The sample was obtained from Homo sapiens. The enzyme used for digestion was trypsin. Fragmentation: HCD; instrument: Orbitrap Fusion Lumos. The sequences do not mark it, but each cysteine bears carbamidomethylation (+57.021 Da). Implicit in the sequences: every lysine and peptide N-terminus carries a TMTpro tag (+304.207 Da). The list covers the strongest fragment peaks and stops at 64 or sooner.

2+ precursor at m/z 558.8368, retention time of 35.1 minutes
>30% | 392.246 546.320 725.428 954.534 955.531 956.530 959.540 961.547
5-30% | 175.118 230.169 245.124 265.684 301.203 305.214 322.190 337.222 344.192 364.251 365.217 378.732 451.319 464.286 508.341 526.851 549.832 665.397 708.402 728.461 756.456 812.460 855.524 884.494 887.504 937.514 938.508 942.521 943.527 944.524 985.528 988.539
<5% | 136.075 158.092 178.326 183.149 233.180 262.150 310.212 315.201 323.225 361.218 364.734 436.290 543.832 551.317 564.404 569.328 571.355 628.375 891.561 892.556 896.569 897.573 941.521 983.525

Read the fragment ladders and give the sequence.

The precursor has m/z 558.8368 and charge 2+, which gives a neutral mass of 1115.659 Da.

y-ion ladder, read starting at the C-terminus, from H2O plus a proton (19.018):
y1 175.118: +156.100 = R
y2 262.150: +87.032 = S
y3 361.218: +99.068 = V
y5 571.355: +210.137 = a gap consistent with L/I + P
y6 628.375: +57.020 = G
y7 725.428: +97.053 = P
What remains between the final y ion and the whole peptide (MH+)? 391.24 = S with the terminal +304.21

b fragments, read from the N-terminus, starting with one proton (1.007):
b1 392.246: +391.239 = S with the terminal +304.21
b3 546.320: +154.074 = a gap consistent with G + P
b5 756.456: +210.136 = a gap consistent with L/I + P
b6 855.524: +99.068 = V
MH+ less water exceeds the last b ion by 243.13, corresponding to a gap consistent with R + S

The steps fix SPG{210.136}VSR, where a mass stands for residues that they leave open.

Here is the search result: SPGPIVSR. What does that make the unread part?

PI accounts for the 210.136 gap (calc. 210.137).
The whole peptide comes to 1115.662 Da, against 1115.659 measured.

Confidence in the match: 0.99
Fragment assignments: [(175.118, "y1"), (262.150, "y2"), (361.218, "y3"), (571.355, "y5"), (628.375, "y6"), (725.428, "y7"), (392.246, "b1"), (546.320, "b3"), (756.456, "b5"), (855.524, "b6"), (158.092, "y1-NH3"), (245.124, "y2-NH3"), (344.192, "y3-NH3"), (708.402, "y7-NH3"), (364.251, "a1"), (728.461, "a5"), (549.832, "precursor-H2O++"), (310.212, "int(PIV)"), (365.217, "int(PGPI)"), (464.286, "int(PGPIV)"), (551.317, "int(PGPIVS)"), (305.214, "tag ion")]